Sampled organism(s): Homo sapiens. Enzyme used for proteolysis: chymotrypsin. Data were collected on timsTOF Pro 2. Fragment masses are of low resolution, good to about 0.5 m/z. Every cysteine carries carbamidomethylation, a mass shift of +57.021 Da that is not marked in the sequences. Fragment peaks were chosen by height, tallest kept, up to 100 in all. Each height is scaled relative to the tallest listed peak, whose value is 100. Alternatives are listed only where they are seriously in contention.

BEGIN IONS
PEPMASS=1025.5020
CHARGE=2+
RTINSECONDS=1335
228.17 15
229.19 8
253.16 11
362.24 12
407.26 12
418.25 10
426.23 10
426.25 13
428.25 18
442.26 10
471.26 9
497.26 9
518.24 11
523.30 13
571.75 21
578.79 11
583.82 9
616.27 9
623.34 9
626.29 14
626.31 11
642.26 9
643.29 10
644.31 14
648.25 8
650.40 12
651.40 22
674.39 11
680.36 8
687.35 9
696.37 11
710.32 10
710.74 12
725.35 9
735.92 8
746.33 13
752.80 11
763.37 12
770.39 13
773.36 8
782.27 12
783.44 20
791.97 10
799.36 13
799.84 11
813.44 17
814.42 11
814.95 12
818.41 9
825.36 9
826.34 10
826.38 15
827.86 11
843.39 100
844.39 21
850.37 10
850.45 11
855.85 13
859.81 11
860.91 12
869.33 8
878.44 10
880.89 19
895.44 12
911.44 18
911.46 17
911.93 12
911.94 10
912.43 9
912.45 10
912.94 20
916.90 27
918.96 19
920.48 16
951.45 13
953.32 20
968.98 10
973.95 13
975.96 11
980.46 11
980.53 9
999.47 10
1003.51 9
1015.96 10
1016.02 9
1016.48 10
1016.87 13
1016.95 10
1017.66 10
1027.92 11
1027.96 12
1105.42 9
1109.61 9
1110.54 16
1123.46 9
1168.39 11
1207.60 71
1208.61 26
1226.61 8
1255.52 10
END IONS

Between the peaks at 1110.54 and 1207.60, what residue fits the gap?
Peak-to-peak difference 97.06; matches proline (P), residue mass 97.05.

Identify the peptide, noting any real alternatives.
- NLAESEQAPPTEPKAEEPL [0.99]

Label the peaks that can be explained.
228.17 b_2
229.19 y_2
428.25 b_4
497.26 b_5-H2O
616.27 a_6
626.29 b_6-H2O
644.31 b_6
783.44 y_7
825.36 b_8-H2O
826.38 b_8-NH3
843.39 b_8
844.39 b_8 13C
895.44 y_8-NH3
1016.48 parent-H2O^2
1110.54 y_10
1207.60 y_11
1208.61 y_11 13C

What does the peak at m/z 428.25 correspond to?
Ion: b_4. m/z: 428.25. Corresponds to the first 4 residues (NLAE), charge 1+.

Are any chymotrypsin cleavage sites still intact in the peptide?
The count is 1, after L2.